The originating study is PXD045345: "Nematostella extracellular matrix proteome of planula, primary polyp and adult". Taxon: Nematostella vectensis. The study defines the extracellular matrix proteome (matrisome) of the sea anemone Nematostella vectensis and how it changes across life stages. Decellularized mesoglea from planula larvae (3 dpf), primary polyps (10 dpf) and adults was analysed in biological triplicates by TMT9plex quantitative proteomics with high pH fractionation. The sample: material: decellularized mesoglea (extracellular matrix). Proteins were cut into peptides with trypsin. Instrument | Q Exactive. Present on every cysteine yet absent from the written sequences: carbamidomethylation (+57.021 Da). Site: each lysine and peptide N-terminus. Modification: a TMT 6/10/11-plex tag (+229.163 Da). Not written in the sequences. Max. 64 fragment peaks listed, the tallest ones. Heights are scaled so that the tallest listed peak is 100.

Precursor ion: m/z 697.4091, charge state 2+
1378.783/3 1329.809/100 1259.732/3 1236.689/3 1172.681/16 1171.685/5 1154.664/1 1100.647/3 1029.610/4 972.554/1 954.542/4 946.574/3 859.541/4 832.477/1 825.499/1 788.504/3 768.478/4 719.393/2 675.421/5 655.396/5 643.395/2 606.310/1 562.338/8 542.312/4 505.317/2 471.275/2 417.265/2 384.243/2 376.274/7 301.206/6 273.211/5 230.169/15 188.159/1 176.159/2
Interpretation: AM[Oxidation]SALLGEK, 99%
Molecular formula: C55[13C]8H110N12[15N]2O18S; Bonds covered: 8 of 8; Protein's organism: Nematostella vectensis
Peak annotations: {"intact tag": 230.169, "y3": 562.338, "y1": 376.274, "b1": 301.206, "y4": 675.421, "b5-64": 655.396, "a1": 273.211, "b8-64": 954.542, "b6-64": 768.478, "y8-64": 1029.610, "y6": 859.541, "b4-64": 542.312, "y7": 946.574, "y5": 788.504, "b2-64": 384.243, "b5": 719.393, "b3-64": 471.275, "y2": 505.317, "b4": 606.310, "b6": 832.477, "b7-64": 825.499}